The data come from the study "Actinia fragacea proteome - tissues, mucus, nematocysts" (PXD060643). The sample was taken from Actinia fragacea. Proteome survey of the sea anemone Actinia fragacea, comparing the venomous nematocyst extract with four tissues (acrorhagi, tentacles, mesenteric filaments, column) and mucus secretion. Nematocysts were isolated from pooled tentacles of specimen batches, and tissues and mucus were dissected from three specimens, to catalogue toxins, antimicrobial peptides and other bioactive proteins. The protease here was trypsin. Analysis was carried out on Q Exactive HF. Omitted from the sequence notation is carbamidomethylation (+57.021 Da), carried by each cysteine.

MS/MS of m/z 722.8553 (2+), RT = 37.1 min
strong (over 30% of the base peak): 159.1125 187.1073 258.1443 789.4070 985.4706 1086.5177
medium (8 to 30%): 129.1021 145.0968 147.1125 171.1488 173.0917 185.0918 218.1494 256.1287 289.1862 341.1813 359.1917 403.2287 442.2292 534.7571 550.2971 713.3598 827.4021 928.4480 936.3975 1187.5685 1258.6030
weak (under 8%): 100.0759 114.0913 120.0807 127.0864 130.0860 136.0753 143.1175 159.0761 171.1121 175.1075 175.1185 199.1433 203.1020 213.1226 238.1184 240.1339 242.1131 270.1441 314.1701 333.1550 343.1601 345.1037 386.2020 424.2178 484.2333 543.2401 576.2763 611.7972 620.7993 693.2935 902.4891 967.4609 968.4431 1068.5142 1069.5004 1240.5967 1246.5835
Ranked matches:
1. SVATTGTNYFNAAK (99%)
Theoretical neutral mass: 1443.6994 Da; Precursor error: -2.3 ppm; Matched intensity: 81%; Order not shown by the fragments: S1-V2
Peak annotations:
120.0807	immonium F
129.1021	y1-H2O
130.0860	y1-NH3
136.0753	immonium Y
143.1175	VA-CO internal
145.0968	AT-CO internal
147.1125	y1
159.0761	TG internal
159.1125	a2
171.1121	VA internal
173.0917	AT internal
175.1075	TT-CO internal
185.0918	TT-H2O internal
187.1073	b2
203.1020	TT internal
218.1494	y2
240.1339	b3-H2O
258.1443	b3
289.1862	y3
333.1550	FNA internal
341.1813	b4-H2O
359.1917	b4
386.2020	y4-NH3
403.2287	y4
442.2292	b5-H2O
484.2333	y9-H2O++
534.7571	y10-H2O++
550.2971	y5
620.7993	y12-H2O++
713.3598	y6
827.4021	y7
928.4480	y8
967.4609	y9-H2O
968.4431	y9-NH3
985.4706	y9
1068.5142	y10-H2O
1069.5004	y10-NH3
1086.5177	y10
1187.5685	y11
1240.5967	y12-H2O
1258.6030	y12